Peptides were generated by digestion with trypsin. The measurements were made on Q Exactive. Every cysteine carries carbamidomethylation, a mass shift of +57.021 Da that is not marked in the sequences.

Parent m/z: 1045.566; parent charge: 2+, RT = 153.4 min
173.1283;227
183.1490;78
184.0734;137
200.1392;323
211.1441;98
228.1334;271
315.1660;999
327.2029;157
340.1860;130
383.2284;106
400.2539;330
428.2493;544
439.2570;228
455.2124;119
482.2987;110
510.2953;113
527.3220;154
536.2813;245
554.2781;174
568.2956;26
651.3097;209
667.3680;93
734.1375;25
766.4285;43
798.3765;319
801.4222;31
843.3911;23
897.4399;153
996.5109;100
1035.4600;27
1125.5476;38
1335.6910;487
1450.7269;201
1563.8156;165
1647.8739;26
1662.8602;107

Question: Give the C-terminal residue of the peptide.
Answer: Residue: lysine (K).

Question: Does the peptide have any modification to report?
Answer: None.

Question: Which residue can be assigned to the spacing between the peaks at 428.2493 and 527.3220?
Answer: A residue mass of 99.0684, that of valine (V), matches the observed gap of 99.0727.

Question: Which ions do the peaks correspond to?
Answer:
a2 173.1283
int PI-CO 183.1490
int LN-CO 200.1392
int PI 211.1441
int LN 228.1334
b3 315.1660
int NIV 327.2029
int PIE 340.1860
a4 400.2539
b4 428.2493
int IDPI 439.2570
int DPIE 455.2124
b5-NH3 510.2953
b5 527.3220
y4 536.2813
y9-H2O++ 554.2781
y5 651.3097
y6 798.3765
y7 897.4399
y8 996.5109
y9 1125.5476
y11 1335.6910
y12 1450.7269
y13 1563.8156
y14 1662.8602

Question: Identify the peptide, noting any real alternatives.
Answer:
- SLNIVIDPIEVVFDFQNK	0.99